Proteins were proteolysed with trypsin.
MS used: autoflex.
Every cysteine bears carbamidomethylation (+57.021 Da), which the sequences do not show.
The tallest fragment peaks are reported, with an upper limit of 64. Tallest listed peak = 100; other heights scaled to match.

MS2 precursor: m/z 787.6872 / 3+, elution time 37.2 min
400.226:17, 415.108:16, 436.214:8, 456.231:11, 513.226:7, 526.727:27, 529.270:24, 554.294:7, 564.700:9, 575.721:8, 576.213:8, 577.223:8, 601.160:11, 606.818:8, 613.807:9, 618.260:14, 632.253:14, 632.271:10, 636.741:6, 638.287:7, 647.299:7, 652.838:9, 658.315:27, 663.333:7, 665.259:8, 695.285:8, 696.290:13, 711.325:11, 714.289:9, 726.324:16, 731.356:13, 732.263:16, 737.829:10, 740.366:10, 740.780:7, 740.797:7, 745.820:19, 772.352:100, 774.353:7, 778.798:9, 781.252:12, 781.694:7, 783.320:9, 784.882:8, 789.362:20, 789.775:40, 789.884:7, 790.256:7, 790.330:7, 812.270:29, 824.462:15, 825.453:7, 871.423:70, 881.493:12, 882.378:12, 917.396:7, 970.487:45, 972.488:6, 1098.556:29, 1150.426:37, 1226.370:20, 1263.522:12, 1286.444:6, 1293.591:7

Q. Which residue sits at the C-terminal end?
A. Arginine (R).

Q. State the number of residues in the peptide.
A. Its length is 19 residues.

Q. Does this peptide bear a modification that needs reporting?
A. Yes, the peptide has cyclisation to pyroglutamate on the N-terminus and phosphorylation on T7.

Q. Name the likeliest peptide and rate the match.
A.
1) [Gln->pyro-Glu]-QVEKEET[Phospho]NEIQVVNEEPQR [99%]

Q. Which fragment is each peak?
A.
y6 772.352
y7 871.423
y8 970.487
b9 1150.426
y9 1098.556
y5 658.315
b9-H3PO4++ 526.727
y4 529.270
b12++ 745.820
y3 400.226
b6 726.324
b10++ 632.253
b11++ 696.290
b10 1263.522
b9++ 575.721
y7++ 436.214
b11-H3PO4++ 647.299
b11-H3PO4 1293.591
prec-H2O+++ 781.694